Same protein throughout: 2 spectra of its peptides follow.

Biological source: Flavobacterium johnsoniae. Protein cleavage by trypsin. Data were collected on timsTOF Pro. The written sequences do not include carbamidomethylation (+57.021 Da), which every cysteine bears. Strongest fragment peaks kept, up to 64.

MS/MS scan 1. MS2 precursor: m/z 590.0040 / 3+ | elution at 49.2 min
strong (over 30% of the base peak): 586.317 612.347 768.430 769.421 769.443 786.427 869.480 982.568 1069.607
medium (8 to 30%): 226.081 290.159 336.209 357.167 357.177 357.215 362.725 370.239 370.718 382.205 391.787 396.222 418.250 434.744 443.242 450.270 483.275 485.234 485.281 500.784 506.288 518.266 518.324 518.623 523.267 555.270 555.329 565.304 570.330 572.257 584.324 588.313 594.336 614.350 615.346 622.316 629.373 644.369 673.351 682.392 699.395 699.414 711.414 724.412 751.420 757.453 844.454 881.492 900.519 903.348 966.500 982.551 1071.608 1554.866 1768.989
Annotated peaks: y9 (869.480); y8 (768.430); y6 (612.347); y10 (982.568); y11 (1069.607); b7 (786.427); b5 (586.317); b7-NH3 (769.421); y7 (711.414); y6-H2O (594.336); precursor-NH3(3+) (584.324); b6 (699.395); internal NEI (357.177); y15(3+) (518.623); y10-NH3(2+) (483.275); y5 (555.329); b9(2+) (500.784); b9-H2O (982.551); b8-H2O (881.492); b11-NH3(2+) (570.330); b8(2+) (450.270); y8-NH3 (751.420)
Possible peptides:
#1 TIKNEISLTGVGLHTGK [high, 99%]

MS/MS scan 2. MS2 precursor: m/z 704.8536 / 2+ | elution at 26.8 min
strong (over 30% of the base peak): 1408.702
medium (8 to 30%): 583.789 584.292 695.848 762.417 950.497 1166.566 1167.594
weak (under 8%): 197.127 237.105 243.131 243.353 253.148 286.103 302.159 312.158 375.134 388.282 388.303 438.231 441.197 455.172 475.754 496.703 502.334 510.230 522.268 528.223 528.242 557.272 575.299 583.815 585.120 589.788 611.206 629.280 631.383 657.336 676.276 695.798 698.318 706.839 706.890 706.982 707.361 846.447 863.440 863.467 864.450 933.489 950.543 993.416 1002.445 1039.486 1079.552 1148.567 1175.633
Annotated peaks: precursor (1408.702); y10 (1166.566); precursor-H2O(2+) (695.848); y8 (950.497); y6 (762.417); y10(2+) (583.789); b3-H2O (312.158); y9 (1079.552); b4-H2O (441.197); y10-H2O (1148.567); b6-H2O (629.280); y5 (631.383); y4 (502.334); y7 (863.467); b2 (243.131); internal MEN (375.134); b5-H2O (528.223); y8-NH3 (933.489); y8(2+) (475.754); y7-NH3 (846.447)
Possible peptides:
#1 EISESTMENLKK [high, 99%]

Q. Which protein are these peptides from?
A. Multifunctional fusion protein (fabZ, A0A1M5SPV4).

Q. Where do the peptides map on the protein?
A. TIKNEISLTGVGLHTGK (9-25), EISESTMENLKK (223-234).

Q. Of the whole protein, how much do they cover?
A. The peptides cover 29 of the 465 residues, i.e. 6%.